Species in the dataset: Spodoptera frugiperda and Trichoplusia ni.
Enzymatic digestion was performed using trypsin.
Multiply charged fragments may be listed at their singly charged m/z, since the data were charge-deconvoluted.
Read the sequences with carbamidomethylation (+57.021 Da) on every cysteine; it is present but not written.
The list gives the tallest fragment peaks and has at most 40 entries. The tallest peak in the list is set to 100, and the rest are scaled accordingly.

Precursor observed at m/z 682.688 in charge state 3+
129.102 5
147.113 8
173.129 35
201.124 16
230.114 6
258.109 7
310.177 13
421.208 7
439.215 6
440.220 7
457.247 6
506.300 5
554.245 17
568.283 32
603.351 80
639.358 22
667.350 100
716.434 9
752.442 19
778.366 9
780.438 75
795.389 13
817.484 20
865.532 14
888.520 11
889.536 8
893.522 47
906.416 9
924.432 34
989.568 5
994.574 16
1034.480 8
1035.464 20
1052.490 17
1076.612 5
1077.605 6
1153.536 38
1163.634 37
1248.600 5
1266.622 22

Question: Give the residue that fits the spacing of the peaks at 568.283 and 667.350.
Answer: The interval measures 99.067 and matches valine (V), residue mass 99.068.

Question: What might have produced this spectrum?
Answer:
#1 RPGEQVILTQEQIDEYK | confident, 99%

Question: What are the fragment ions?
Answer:
b6	667.35
b7	780.44
b8	893.52
y9	1153.54
y7	924.43
b5	568.28
a6	639.36
y10	1266.62
y8-NH3	1035.46
a7	752.44
y4	554.25
y8	1052.49
b9	994.57
y2	310.18
y6	795.39
y6-NH3	778.37
y7-H2O	906.42
y8-H2O	1034.48
y1	147.11
y3-H2O	421.21
internal EQ	258.11
internal TQ	230.11
y3	439.22
y1-H2O	129.10

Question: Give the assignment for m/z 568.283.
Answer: At m/z 568.283 the ion is b5, which denotes the first 5 residues (RPGEQ), charge 1+.

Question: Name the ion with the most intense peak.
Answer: m/z: 667.350 | Ion: b6 | Description: the first 6 residues (RPGEQV), charge 1+

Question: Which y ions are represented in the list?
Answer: y1, y2, y3, y4, y6, y7, y8, y9 and y10.